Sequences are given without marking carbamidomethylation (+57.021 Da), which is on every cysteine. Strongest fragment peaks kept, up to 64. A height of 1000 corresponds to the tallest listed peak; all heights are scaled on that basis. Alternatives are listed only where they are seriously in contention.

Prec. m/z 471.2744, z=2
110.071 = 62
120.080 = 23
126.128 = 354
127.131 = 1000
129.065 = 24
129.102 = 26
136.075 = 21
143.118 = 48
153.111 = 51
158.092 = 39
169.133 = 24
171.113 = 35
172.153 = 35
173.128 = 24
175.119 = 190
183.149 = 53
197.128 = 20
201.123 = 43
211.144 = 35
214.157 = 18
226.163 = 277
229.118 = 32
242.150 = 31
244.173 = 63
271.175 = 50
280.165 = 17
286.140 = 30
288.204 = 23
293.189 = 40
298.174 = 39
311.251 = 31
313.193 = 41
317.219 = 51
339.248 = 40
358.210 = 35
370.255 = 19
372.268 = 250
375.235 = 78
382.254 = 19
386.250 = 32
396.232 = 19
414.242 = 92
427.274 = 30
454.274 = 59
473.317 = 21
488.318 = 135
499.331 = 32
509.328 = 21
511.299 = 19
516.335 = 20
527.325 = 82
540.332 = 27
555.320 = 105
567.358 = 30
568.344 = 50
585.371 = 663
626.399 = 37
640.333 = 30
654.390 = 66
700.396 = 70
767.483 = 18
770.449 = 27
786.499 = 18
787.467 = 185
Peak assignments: y1 at 175.119 | y2 at 288.204 | y3 at 375.235 | y4 at 488.318 | y5 at 585.371 | y5²⁺ at 293.189 | y6 at 700.396 | b2 at 129.065 | b3 at 242.150 | y1-NH3 at 158.092 | y2-NH3 at 271.175 | y3-NH3 at 358.210 | y5-H2O at 567.358 | y5-NH3 at 568.344 | a3 at 214.157 | int. PLS-H2O at 280.165 | int. GID at 286.140 | int. PLS at 298.174
Interpretation: AGIDPLSLR
Confidence: 99%
Alternatives: none in contention
PTMs: none
Monoisotopic mass: 940.5342 Da
Backbone bonds with an ion: 7 of 8
Protein: Polyketide synthase (KCV87_04065, A0A1U9Y7S2)
Protein positions: 140-148
Observed mass: 940.534 Da

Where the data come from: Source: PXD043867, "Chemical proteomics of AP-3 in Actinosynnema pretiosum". The sample is from Actinosynnema pretiosum. Experimental condition: strain: ATCC 31280; material: mycelium cell lysate; genotype: wild type; extract: photoaffinity probe pull-down, streptavidin enrichment; tmt mix: dead-YNE control probe (126) and QG-YNE AP-3 probe (127). Cleavage enzyme: trypsin. The measurements used Orbitrap Fusion Lumos as the mass spectrometer and HCD for fragmentation.